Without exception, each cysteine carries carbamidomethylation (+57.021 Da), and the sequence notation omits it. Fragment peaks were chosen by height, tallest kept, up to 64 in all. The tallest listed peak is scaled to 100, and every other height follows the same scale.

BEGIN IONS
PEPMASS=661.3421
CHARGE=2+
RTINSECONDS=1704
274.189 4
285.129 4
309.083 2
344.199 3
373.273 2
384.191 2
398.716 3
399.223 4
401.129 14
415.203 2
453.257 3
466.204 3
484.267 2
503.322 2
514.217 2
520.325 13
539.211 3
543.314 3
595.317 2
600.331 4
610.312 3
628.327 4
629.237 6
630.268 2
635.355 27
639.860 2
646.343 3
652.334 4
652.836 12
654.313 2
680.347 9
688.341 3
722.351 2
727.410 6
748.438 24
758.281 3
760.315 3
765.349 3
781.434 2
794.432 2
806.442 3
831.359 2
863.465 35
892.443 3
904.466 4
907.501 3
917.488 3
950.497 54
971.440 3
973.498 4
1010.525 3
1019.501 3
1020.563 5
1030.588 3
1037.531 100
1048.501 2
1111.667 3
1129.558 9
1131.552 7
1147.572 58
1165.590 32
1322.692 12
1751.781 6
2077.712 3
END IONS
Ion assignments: 274.19 y2; 520.33 y4; 635.36 y5; 652.33 prec-18^2+; 652.84 prec-17^2+; 748.44 y6; 863.47 y7; 950.50 y8; 1037.53 y9; 1048.50 b10; 1129.56 b11-18; 1147.57 b11; 1165.59 y10
Peptide call: GVQSSDLDFVVR, probability 99%
Modifications: none
Chemical formula: C57H92N16O20
Calculated monoisotopic mass: 1320.6674 Da
Matched intensity: 67%
Bonds covered: 9 of 11
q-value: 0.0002
Precursor neutral mass: 1320.670 Da
Stretches of unproven order: G1-V2, F9-V10

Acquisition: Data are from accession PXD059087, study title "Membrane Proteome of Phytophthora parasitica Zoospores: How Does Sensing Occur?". Source organism: Phytophthora nicotianae. The study asks which membrane proteins of Phytophthora parasitica zoospores could mediate environmental sensing, and whether they are polarized between flagella and cell body. Flagella and cell bodies were separated by vortexing, enriched for membrane proteins, gel-fractionated into bands and analysed by label-free LC-MS/MS in four biological replicates per fraction. The sample: material: zoospore flagella membrane fraction; time: zoospore stage; medium: V8 liquid medium, then 2% water agar for 7 days, zoospores released in water; extract: membrane-enriched (Mem-PER), SDS-PAGE gel band in-gel tryptic digest. Proteins were digested with trypsin. The instrument in this experiment was timsTOF Pro.